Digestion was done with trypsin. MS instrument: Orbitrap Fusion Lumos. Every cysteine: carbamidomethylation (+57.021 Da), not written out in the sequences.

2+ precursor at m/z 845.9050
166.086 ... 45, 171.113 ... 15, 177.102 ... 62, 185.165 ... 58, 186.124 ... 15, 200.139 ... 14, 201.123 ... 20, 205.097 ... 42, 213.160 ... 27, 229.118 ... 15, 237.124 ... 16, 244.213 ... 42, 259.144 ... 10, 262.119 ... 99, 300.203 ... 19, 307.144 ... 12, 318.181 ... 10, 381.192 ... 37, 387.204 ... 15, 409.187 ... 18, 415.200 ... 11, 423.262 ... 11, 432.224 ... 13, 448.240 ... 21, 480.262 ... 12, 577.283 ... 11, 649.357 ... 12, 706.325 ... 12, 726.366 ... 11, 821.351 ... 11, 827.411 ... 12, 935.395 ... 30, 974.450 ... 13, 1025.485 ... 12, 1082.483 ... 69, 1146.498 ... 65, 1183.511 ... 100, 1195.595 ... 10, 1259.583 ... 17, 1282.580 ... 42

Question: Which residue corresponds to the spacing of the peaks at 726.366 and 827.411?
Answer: Here the gap is 101.045, a match for threonine (T) with its residue mass of 101.048.

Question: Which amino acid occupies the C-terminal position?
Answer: K = lysine.

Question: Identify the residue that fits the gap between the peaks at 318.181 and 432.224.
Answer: Measured gap 114.043 versus residue mass 114.043: a match to asparagine (N).

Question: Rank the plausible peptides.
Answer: GIFNLGDM[Oxidation]TSSEYIK
Conf.: confident, 99%

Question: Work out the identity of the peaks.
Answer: y10 = 1146.498, y11 = 1259.583, b2 = 171.113, b4 = 432.224, y8 = 974.450, y7 = 827.411, y9-CH4SO = 1025.485, y3 = 423.262, b4-NH3 = 415.200, y6 = 726.366, b3 = 318.181
Probable second peptide in the scan: GFGFVTFNDEETAEK, charge 2, m/z 845.88; its peaks: b2 = 205.097, b3 = 262.119, b4 = 409.187, y4 = 448.240, y5 = 577.283, y6 = 706.325, y7 = 821.351, y8 = 935.395, y10 = 1183.511, y11 = 1282.580